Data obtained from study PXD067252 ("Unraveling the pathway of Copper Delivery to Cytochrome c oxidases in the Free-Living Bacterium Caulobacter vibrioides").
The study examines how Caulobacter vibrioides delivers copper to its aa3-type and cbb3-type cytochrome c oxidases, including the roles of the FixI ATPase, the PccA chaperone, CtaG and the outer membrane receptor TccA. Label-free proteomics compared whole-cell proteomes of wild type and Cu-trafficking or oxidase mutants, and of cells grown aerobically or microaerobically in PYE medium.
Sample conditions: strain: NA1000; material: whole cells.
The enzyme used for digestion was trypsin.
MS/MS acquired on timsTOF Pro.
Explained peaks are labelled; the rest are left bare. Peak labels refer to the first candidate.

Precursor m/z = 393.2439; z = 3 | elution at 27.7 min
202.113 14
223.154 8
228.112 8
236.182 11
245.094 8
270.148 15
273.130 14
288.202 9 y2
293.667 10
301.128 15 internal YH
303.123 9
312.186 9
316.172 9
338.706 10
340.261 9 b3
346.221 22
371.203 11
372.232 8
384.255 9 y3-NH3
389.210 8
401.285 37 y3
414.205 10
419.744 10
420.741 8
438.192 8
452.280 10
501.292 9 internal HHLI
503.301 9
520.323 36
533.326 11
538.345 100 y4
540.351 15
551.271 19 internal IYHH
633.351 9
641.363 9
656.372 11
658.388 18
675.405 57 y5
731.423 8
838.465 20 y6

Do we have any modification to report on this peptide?
No, there is none to report.

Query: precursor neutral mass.
Take the m/z, subtract 1.00728, multiply what remains by 3, and you get 1176.710 Da.

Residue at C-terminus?
Arginine [R].

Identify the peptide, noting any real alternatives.
IIIYHHLIR
P(correct): 0.99